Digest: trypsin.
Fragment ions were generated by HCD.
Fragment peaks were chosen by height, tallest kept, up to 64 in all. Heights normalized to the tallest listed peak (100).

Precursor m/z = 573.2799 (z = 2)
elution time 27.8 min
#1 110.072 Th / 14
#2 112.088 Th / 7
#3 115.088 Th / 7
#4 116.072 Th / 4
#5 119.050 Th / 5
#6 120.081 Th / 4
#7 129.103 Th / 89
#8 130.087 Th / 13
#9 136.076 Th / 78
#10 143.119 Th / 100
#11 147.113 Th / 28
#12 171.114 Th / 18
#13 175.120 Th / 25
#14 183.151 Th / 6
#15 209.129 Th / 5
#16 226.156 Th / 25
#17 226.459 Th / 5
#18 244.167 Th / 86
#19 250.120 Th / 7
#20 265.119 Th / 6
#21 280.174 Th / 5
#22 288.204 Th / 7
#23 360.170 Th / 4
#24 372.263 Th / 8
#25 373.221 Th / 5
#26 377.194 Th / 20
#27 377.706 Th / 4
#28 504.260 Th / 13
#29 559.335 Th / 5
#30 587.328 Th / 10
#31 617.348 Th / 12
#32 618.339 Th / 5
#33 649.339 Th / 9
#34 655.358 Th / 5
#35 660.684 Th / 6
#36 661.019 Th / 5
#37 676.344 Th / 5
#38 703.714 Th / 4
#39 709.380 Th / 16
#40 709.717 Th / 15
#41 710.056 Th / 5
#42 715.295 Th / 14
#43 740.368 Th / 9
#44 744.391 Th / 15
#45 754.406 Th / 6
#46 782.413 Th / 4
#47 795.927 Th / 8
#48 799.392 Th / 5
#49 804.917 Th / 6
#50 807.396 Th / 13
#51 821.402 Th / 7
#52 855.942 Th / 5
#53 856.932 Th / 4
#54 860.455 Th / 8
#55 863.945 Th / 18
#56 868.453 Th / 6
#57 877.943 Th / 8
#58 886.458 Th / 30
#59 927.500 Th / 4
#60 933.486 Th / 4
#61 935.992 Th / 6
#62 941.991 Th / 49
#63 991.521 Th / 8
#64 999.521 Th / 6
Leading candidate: NYNHIMPTR
Confidence: highly likely, 95%
Monoisotopic mass: 1144.5448 Da
Intensity explained: 19%
Backbone bonds with an ion: 6 of 8
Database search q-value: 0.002
Peptide ends: one end was not made by the enzyme
Residues whose order the peaks leave open: N1-Y2, P7-T8
Annotated peaks: imm H = 110.07 | imm R-NH3 = 112.09 | imm Y = 136.08 | y1 = 175.12 | a2 = 250.12 | y3 = 373.22 | y6^2+ = 377.71 | y4 = 504.26 | y5 = 617.35 | y6 = 754.41 | y7 = 868.45